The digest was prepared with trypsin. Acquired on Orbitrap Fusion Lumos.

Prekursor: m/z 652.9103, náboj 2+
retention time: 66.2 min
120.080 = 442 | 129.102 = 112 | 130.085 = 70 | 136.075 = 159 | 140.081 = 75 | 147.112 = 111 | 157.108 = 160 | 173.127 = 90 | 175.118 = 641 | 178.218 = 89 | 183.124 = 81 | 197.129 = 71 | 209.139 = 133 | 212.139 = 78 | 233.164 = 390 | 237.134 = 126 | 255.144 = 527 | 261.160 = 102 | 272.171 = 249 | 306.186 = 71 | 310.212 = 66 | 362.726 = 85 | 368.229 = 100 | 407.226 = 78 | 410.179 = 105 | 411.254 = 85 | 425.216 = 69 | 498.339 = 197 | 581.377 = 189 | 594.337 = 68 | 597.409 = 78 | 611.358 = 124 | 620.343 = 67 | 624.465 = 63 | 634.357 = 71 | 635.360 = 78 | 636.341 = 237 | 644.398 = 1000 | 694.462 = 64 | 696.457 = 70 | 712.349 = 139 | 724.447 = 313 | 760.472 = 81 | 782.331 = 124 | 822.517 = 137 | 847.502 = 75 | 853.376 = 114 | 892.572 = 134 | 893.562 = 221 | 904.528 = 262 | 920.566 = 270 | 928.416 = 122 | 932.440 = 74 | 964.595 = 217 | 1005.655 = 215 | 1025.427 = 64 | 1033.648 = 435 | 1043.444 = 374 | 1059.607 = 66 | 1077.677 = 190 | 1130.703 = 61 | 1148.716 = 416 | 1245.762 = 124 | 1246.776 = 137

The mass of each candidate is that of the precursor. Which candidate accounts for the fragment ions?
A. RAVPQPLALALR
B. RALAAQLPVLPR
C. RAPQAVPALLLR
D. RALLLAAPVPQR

B

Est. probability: 99%
Peak labels:
644.398	precursor-NH3++
175.118	y(1)
255.144	y(2)-NH3
1033.648	b(10)
1148.716	y(11)
724.447	b(7)
920.566	b(9)
272.171	y(2)
893.562	y(8)
964.595	y(9)
1005.655	a(10)
1077.677	y(10)
581.377	y(5)
157.108	y(1)-H2O
822.517	y(7)
892.572	a(9)
611.358	b(6)
368.229	y(3)-NH3
411.254	b(8)++
362.726	b(7)++
306.186	b(6)++
197.129	internal PV
594.337	b(6)-NH3
310.212	internal LPV
694.462	y(6)
1130.703	b(11)